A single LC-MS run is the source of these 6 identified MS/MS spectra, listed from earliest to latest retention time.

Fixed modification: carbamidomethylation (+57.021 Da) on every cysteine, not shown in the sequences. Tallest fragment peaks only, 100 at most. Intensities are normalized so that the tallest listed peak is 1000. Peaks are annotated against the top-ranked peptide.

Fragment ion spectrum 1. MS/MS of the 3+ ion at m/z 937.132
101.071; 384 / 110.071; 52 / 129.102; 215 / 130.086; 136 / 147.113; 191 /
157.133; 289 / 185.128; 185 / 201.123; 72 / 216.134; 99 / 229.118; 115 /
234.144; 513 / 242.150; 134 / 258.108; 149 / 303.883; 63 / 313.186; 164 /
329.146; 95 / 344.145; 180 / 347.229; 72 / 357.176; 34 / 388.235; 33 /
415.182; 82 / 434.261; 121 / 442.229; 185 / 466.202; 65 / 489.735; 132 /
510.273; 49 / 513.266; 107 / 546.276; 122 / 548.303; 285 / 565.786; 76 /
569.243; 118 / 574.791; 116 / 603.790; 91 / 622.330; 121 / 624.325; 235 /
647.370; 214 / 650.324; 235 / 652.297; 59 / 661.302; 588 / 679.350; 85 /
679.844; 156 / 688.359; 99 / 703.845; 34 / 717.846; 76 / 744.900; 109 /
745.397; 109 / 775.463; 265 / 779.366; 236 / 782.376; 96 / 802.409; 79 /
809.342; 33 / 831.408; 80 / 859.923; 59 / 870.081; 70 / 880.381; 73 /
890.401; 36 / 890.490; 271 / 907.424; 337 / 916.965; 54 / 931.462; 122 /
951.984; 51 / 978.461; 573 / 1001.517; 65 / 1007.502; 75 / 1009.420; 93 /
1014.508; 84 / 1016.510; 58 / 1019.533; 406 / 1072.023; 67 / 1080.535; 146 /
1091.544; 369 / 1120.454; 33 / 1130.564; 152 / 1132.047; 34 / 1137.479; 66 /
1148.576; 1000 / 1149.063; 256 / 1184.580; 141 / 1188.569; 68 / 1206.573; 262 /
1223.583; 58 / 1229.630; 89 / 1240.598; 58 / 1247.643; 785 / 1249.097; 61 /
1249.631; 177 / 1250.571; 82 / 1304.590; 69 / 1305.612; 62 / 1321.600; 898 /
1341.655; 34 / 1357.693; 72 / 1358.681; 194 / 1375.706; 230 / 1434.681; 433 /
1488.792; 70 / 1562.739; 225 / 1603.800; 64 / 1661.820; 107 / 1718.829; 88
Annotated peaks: y1 +K at 147.113; y2 +S at 234.144; y3 +L at 347.229; y4 +S at 434.261; y5 +N at 548.303; y6 +V at 647.370; y7 +K at 775.463; y7²⁺ at 388.235; y8 +D at 890.490; y9 +E at 1019.533; y9²⁺ at 510.273; y10 +E at 1148.576; y10²⁺ at 574.791; y11 +V at 1247.643; y11²⁺ at 624.325; y12 +Q at 1375.706; y12²⁺ at 688.359; y13 +L at 1488.792; y13²⁺ at 744.900; y14 +D at 1603.800; y14²⁺ at 802.409; y15 +D at 1718.829; y15²⁺ at 859.923; y17²⁺ +AL at 951.984; y19²⁺ +Q[Deamidated]Q at 1080.535; y20²⁺ +H at 1149.063; y21²⁺ +A at 1184.580; y22²⁺ +E at 1249.097; b2 +AL at 185.128; b3 +Q at 313.186; b4 +E at 442.229; b5 +A at 513.266; b6 +H at 650.324; b7 +Q[Deamidated] at 779.366; b8 +Q at 907.424; b9 +A at 978.461; b9²⁺ at 489.735; b10 +L at 1091.544; b10²⁺ at 546.276; b11 +D at 1206.573; b11²⁺ at 603.790; b12 +D at 1321.600; b12²⁺ at 661.302; b13 +L at 1434.681; b13²⁺ at 717.846; b14 +Q at 1562.739; b15 +V at 1661.820; b15²⁺ at 831.408; b21²⁺ at 1188.569; y1-H2O at 129.102; y1-NH3 at 130.086; y2-H2O at 216.134; y9-H2O at 1001.517; y10-H2O at 1130.564; y10-H2O²⁺ at 565.786; y11-H2O at 1229.630; y12-H2O at 1357.693; y12-NH3 at 1358.681; y12-H2O²⁺ at 679.350; y12-NH3²⁺ at 679.844; y18-NH3²⁺ at 1007.502; y19-NH3²⁺ at 1072.023; y22-NH3²⁺ at 1240.598; b8-NH3 at 890.401; b12-H2O²⁺ at 652.297; a2 at 157.133; a6 at 622.330; prec-NH3³⁺ at 931.462; internal SL at 201.123; internal LD at 229.118; internal LQ at 242.150; internal QE at 258.108; internal QEA at 329.146; internal LDD at 344.145; internal DLQ at 357.176; internal ALDD at 415.182; internal QEAH at 466.202; imm(Q) at 101.071; imm(H) at 110.071; y13²⁺+i at 745.397
Top hit: ALQEAHQ[Deamidated]QALDDLQVEEDKVNSLSK
Match probability: 0.85
Alternative assignments: ALQEAHQQ[Deamidated]ALDDLQVEEDKVNSLSK (0.10)
Too few site-determining ions to place the modification firmly.

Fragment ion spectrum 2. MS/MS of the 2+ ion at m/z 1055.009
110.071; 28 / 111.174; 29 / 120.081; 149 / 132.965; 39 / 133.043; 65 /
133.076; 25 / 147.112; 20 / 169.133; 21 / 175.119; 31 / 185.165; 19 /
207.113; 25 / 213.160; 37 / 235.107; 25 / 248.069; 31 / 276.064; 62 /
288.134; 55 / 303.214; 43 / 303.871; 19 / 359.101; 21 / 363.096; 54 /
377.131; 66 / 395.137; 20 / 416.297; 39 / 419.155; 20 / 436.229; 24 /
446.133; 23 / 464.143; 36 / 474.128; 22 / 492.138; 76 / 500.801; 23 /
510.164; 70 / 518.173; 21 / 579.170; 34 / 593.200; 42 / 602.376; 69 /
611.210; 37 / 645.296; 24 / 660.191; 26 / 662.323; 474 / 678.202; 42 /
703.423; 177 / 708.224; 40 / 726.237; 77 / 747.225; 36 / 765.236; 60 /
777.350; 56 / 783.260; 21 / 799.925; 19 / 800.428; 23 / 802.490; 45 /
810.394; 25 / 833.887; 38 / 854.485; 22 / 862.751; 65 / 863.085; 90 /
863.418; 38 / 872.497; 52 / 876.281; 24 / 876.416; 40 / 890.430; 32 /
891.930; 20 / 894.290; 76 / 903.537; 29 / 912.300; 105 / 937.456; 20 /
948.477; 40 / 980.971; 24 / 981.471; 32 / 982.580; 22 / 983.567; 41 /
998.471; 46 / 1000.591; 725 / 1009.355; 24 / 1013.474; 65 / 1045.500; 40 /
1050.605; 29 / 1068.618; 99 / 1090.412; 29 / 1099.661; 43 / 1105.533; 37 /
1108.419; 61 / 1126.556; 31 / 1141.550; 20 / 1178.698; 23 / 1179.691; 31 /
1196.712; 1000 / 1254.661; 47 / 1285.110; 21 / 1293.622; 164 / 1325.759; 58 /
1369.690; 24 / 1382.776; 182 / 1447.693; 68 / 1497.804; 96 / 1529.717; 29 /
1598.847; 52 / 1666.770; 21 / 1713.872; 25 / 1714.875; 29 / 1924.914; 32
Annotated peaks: y1 +K at 147.112; y2 +R at 303.214; y3 +L at 416.297; y4 +W at 602.376; y5 +T at 703.423; y6 +V at 802.490; y7 +T at 903.537; y8 +P at 1000.591; y9 +V at 1099.661; y10 +P at 1196.712; y11 +E at 1325.759; y12 +G at 1382.776; y13 +D at 1497.804; y14 +T at 1598.847; y14²⁺ at 799.925; y15 +D at 1713.872; y16²⁺ +C at 937.456; y17²⁺ +S at 980.971; b2 +FS at 235.107; b3 +C at 395.137; b4 +D at 510.164; b5 +T at 611.210; b6 +D at 726.237; b7 +G at 783.260; b8 +E at 912.300; b9 +P at 1009.355; b10 +V at 1108.419; y8-H2O at 982.580; y8-NH3 at 983.567; y10-H2O at 1178.698; y10-NH3 at 1179.691; b3-H2O at 377.131; b5-H2O at 593.200; b6-H2O at 708.224; b8-H2O at 894.290; b10-H2O at 1090.412; a2 at 207.113; prec-H2O²⁺ at 1045.500; internal SC at 248.069; internal CD at 276.064; internal TW at 288.134; internal SCD at 363.096; internal SCDT at 464.143; internal CDTD at 492.138; imm(F) at 120.081; imm(C(cam)) at 133.043; y14²⁺+i at 800.428; y17²⁺+i at 981.471; y15+i at 1714.875
Top hit: FSCDTDGEPVPTVTWLRK isolated at M+1
Match probability: 0.99

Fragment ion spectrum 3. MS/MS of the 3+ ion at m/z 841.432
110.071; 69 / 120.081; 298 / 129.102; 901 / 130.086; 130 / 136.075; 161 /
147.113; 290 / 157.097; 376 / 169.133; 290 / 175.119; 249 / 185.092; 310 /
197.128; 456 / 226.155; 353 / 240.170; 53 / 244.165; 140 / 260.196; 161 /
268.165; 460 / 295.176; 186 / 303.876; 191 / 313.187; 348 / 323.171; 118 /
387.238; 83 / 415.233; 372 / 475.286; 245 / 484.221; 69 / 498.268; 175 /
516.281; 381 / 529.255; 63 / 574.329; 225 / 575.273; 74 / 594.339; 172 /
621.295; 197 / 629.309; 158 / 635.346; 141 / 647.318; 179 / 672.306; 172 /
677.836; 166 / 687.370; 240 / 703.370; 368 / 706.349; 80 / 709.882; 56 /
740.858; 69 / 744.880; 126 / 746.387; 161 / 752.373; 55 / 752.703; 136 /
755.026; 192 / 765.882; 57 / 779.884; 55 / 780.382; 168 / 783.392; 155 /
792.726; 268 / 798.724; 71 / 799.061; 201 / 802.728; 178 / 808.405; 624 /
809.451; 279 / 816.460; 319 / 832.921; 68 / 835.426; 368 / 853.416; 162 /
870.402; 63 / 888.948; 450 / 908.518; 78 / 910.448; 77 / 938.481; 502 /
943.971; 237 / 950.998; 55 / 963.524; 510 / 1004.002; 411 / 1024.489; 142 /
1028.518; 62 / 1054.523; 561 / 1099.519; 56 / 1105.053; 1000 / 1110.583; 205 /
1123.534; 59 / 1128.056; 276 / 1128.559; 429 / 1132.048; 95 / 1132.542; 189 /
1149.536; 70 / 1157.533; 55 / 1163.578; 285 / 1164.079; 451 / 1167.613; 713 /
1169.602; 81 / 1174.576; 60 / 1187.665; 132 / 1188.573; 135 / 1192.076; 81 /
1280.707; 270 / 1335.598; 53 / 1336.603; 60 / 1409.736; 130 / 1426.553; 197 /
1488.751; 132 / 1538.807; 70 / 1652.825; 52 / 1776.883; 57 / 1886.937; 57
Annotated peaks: y1 +R at 175.119; y5 at 574.329; y6 +E at 703.370; y7 +L at 816.460; y8 +F at 963.524; y9 +F at 1110.583; y10 +G at 1167.613; y11 +L at 1280.707; y12 +E at 1409.736; y14 +DQ at 1652.825; y16 +PH at 1886.937; y16²⁺ at 943.971; y20²⁺ at 1105.053; b2 +SP at 185.092; b3 +K at 313.187; b3²⁺ at 157.097; b7 at 635.346; b12²⁺ at 621.295; b13²⁺ +L at 677.836; b14²⁺ +G at 706.349; b15²⁺ +F at 779.884; b16²⁺ +F at 853.416; b3-H2O at 295.176; prec-NH3³⁺ at 835.426; internal PGPA at 323.171; imm(H) at 110.071; imm(F) at 120.081; b15²⁺+i at 780.382
Top hit: SPKPGPAPHDQELGFFLETGLQR isolated at M+1
Match probability: 0.99

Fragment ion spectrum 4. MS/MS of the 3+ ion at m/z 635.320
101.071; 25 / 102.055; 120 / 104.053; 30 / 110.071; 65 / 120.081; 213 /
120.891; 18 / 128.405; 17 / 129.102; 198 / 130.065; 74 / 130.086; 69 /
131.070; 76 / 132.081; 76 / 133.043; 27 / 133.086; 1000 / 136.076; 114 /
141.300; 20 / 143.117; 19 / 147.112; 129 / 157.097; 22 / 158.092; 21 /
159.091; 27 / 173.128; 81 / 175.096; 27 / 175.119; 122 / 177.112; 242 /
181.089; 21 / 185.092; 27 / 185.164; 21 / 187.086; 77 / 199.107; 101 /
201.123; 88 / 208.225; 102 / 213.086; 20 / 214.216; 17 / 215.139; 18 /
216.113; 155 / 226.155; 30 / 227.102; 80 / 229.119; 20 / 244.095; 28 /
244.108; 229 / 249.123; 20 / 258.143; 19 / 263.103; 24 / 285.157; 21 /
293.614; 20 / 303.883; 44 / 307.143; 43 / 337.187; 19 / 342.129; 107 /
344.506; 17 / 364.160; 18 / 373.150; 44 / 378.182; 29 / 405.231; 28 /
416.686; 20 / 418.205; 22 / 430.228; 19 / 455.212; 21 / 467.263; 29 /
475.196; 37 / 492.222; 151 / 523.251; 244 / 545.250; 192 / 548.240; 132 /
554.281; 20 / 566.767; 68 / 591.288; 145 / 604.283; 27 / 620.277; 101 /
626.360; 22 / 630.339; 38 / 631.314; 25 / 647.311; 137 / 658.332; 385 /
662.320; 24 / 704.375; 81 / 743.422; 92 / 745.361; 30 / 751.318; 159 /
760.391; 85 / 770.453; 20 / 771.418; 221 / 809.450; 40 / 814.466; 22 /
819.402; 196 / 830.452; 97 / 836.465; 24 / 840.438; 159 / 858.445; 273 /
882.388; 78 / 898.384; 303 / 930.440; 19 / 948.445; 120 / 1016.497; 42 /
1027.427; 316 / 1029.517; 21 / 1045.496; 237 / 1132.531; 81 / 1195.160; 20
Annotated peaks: y1 +K at 147.112; y2 +C at 307.143; y3 +A at 378.182; y4 +N at 492.222; y5 +V at 591.288; y6 +L at 704.375; y7 +D at 819.402; y8 +E at 948.445; y9 +P at 1045.496; y9²⁺ at 523.251; y10 +S at 1132.531; y10²⁺ at 566.767; b5 at 545.250; b6 +L at 658.332; b7 +L at 771.418; b8 +S at 858.445; y1-H2O at 129.102; y1-NH3 at 130.086; y4-NH3 at 475.196; y8-H2O at 930.440; b8-H2O at 840.438; a6 at 630.339; a7 at 743.422; a8 at 830.452; internal VNA at 285.157; internal PED at 342.129; internal PEDL at 455.212; internal PEDLV at 554.281; imm(E) at 102.055; imm(M) at 104.053; imm(C(cam)) at 133.043
Top hit: ARGMELLSPEDLVNACK isolated at M+1
Match probability: 0.99

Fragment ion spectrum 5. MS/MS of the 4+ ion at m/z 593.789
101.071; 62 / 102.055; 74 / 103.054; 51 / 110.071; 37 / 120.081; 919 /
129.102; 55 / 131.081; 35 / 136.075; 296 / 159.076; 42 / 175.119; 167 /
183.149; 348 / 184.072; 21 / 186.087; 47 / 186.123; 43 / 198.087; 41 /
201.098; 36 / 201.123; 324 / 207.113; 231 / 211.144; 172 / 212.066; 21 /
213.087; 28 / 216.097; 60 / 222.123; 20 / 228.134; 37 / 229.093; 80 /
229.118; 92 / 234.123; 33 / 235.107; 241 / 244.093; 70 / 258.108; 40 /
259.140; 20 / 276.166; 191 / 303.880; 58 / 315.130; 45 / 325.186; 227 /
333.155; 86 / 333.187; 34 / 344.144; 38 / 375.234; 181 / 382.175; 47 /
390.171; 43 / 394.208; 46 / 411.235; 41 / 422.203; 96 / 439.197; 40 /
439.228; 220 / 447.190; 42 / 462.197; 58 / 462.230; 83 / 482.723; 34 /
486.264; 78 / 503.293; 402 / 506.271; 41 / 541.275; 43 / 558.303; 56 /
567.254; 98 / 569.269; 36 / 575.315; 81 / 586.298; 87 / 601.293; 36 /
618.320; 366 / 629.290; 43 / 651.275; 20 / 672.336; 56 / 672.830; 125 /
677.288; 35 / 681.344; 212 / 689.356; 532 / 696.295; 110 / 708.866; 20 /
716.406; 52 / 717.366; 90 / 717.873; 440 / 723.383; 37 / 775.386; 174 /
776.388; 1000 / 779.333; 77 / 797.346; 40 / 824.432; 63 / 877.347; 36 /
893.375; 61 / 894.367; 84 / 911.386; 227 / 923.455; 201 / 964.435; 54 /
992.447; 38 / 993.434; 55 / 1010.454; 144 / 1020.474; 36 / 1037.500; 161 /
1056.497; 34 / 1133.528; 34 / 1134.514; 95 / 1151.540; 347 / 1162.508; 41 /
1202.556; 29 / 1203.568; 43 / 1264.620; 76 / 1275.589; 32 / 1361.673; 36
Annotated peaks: y1 +R at 175.119; y2 +T at 276.166; y3 +V at 375.234; y4 +Q at 503.293; y5 +D at 618.320; y6 +A at 689.356; y7 +S at 776.388; y8 +F at 923.455; y8²⁺ at 462.230; y9 +N at 1037.500; y10 +N at 1151.540; y11 +L at 1264.620; y12 +P at 1361.673; y12²⁺ at 681.344; b2 +YA at 235.107; b3 +F at 382.175; b4 +G at 439.197; b5 +Q at 567.254; b6 +E at 696.295; b7 +T at 797.346; b8 +N at 911.386; b9 +V at 1010.454; y2-NH3 at 259.140; y4-NH3 at 486.264; y5-NH3 at 601.293; y6-NH3 at 672.336; y9-NH3 at 1020.474; y10-H2O at 1133.528; y10-NH3 at 1134.514; y12-NH3²⁺ at 672.830; b7-H2O at 779.333; b8-H2O at 893.375; b8-NH3 at 894.367; b9-H2O at 992.447; b9-NH3 at 993.434; b11-NH3 at 1203.568; a2 at 207.113; internal SA-CO at 131.081; internal SA at 159.076; internal PL-CO at 183.149; internal GQ at 186.087; internal TN-H2O at 198.087; internal NN-CO at 201.098; internal VT at 201.123; internal PL at 211.144; internal TN at 216.097; internal LN at 228.134; internal NN at 229.093; internal DQ at 244.093; internal QE at 258.108; internal GQE at 315.130; internal PLN at 325.186; internal FGQ at 333.155; internal PLNN at 439.228; internal FGQE at 462.197; internal PLNNF at 586.298; imm(Q) at 101.071; imm(E) at 102.055; imm(F) at 120.081; imm(Y) at 136.075
Top hit: YAFGQETNVPLNNFSADQVTR isolated at M+1
Match probability: 0.99

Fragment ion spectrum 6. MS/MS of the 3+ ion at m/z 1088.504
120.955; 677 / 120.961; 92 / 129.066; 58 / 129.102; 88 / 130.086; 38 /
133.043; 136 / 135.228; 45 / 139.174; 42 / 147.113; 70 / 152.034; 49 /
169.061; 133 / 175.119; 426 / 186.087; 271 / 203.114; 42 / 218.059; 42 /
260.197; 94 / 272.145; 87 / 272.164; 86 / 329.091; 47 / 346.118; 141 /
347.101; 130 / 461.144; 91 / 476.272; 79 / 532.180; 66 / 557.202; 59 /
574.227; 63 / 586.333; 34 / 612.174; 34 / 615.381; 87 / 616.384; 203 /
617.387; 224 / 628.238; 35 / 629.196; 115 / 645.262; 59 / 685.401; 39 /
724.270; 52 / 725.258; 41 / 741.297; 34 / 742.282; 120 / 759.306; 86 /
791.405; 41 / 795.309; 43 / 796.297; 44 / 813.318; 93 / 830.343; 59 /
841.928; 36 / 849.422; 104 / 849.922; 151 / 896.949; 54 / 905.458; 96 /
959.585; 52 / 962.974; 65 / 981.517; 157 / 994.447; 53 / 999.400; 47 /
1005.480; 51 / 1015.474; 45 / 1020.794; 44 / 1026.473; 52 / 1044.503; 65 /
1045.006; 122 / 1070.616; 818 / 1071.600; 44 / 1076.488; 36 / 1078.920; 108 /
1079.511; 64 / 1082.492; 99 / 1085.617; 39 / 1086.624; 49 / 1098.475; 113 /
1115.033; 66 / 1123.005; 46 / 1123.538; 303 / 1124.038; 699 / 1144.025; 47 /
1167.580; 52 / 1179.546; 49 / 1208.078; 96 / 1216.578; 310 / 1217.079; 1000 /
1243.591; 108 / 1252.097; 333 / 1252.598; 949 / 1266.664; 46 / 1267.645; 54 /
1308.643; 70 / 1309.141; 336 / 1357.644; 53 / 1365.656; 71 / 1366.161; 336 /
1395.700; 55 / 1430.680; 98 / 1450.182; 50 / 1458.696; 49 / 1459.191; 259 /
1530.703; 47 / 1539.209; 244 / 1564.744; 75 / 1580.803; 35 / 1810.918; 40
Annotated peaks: y1 +K at 147.113; y2 +I at 260.197; y4 +SE at 476.272; y7 +RWY at 981.517; y9 +AD at 1167.580; y11 +EV at 1395.700; y13 +GK at 1580.803; y15²⁺ +QT at 905.458; y16²⁺ +D at 962.974; y17²⁺ +Y at 1044.503; y19²⁺ +AS at 1123.538; y20²⁺ +W at 1216.578; y21²⁺ +A at 1252.097; y22²⁺ +L at 1308.643; y23²⁺ +N at 1365.656; y25²⁺ +GE at 1458.696; b2 +GQ at 186.087; b3 +C at 346.118; b5 +GE at 532.180; b7 +NL at 759.306; b8 +A at 830.343; y1-H2O at 129.102; y1-NH3 at 130.086; y8-NH3 at 1079.511; y15-NH3²⁺ at 896.949; y19-NH3²⁺ at 1115.033; y20-NH3²⁺ at 1208.078; y21-NH3²⁺ at 1243.591; y25-NH3²⁺ at 1450.182; b2-NH3 at 169.061; b3-NH3 at 329.091; b6-NH3 at 629.196; b7-H2O at 741.297; b7-NH3 at 742.282; b8-NH3 at 813.318; b9-NH3 at 999.400; internal CGE at 347.101; internal CGEN at 461.144; imm(C(cam)) at 133.043; y17²⁺+i at 1045.006; y19²⁺+i at 1124.038; y20²⁺+i at 1217.079; y21²⁺+i at 1252.598; y22²⁺+i at 1309.141; y23²⁺+i at 1366.161; y25²⁺+i at 1459.191
Top hit: GQCGENLAWASYDQTGKEVADRWYSEIK isolated at M+2
Match probability: 0.99

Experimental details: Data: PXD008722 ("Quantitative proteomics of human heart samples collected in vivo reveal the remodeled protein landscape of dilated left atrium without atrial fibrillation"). Sample organism: Homo sapiens. Recorded for this sample: material: right atrium biopsy; clinical group: mitral valve regurgitation; fraction: 9. Enzyme: trypsin. Run on Q Exactive, fragmented with HCD.